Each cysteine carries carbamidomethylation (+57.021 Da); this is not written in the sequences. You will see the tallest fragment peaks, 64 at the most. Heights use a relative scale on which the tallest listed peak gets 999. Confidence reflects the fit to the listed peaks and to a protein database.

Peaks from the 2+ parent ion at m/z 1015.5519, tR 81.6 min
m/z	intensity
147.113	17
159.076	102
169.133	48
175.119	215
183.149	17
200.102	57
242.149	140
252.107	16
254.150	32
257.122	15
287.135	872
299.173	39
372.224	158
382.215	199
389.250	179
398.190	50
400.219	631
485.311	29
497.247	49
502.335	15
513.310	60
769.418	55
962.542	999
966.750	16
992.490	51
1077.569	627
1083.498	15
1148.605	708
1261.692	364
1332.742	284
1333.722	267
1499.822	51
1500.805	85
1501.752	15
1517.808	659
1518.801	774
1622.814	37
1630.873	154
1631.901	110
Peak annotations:
m/z 175.119: y1 +R
m/z 389.250: y3 +TL
m/z 502.335: y4 +I
m/z 1077.569: y9
m/z 1148.605: y10 +A
m/z 1261.692: y11 +I
m/z 1517.808: y14 +GQA
m/z 159.076: b2 +SA
m/z 287.135: b3 +Q
m/z 400.219: b4 +L
m/z 769.418: b8
m/z 372.224: y3-NH3
m/z 485.311: y4-NH3
m/z 200.102: internal-AQ
m/z 242.149: internal-QL
m/z 299.173: internal-IGQ
m/z 1518.801: y14 M+1
Likeliest peptide: SAQLIGQAIANNEAFITLR 99%
Modifications: none; Error: -3.1 ppm; Matched intensity: 68%; Neutral mass: 2029.089 Da

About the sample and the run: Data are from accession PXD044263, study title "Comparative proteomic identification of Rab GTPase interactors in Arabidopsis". Sample species: Arabidopsis thaliana. Recorded for this sample: strain: Col-0; material: roots; treatment: naphthyl acetic acid; dose: 5 µM; time: 3 days after treatment (17 days growth); medium: 0.3x Murashige and Skoog, 1% sucrose, liquid; extract: anti-GFP co-immunoprecipitation of crosslinked microsomes. The peptides come from proteins digested with trypsin. Which instrument? Q Exactive.